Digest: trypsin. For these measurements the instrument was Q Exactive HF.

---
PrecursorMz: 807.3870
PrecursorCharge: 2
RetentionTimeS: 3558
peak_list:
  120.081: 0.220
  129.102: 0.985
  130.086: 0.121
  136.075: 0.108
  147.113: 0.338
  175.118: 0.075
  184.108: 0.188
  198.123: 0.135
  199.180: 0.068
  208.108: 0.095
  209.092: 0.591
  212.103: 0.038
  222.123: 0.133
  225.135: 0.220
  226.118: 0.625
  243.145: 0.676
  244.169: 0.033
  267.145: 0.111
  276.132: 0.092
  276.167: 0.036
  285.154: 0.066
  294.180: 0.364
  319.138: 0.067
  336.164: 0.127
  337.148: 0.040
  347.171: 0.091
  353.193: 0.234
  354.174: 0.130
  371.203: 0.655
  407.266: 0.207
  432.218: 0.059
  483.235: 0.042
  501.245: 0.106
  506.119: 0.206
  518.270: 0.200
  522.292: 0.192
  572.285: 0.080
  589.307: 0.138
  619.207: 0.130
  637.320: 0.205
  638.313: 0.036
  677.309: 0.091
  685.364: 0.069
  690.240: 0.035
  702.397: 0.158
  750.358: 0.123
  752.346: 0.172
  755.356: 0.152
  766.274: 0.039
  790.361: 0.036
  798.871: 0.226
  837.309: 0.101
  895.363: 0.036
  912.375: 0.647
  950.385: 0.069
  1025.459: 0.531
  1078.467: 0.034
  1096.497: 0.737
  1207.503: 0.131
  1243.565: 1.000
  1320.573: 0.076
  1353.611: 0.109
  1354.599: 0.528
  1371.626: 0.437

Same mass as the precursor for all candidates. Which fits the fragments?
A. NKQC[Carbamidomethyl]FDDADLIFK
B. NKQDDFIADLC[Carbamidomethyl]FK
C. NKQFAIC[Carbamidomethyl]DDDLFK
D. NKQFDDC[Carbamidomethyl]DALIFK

C, which is NKQFAIC[Carbamidomethyl]DDDLFK. Matched b and y ions by option: 10 for A, 8 for B, 18 for C and 12 for D.

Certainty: 0.99
Annotation: [(147.113, "y1"), (294.180, "y2"), (407.266, "y3"), (522.292, "y4"), (637.320, "y5"), (752.346, "y6"), (912.375, "y7"), (1025.459, "y8"), (1096.497, "y9"), (1243.565, "y10"), (1371.626, "y11"), (750.358, "y12^2"), (243.145, "b2"), (371.203, "b3"), (518.270, "b4"), (589.307, "b5"), (702.397, "b6"), (1207.503, "b10"), (129.102, "y1-H2O"), (130.086, "y1-NH3"), (1353.611, "y11-H2O"), (1354.599, "y11-NH3"), (677.309, "y11-H2O^2"), (225.135, "b2-H2O"), (226.118, "b2-NH3"), (353.193, "b3-H2O"), (354.174, "b3-NH3"), (501.245, "b4-NH3"), (572.285, "b5-NH3"), (685.364, "b6-NH3"), (798.871, "p-NH3^2"), (276.132, "internal-QF"), (347.171, "internal-QFA"), (506.119, "internal-C[Carbamidomethyl]DDD"), (120.081, "immonium F")]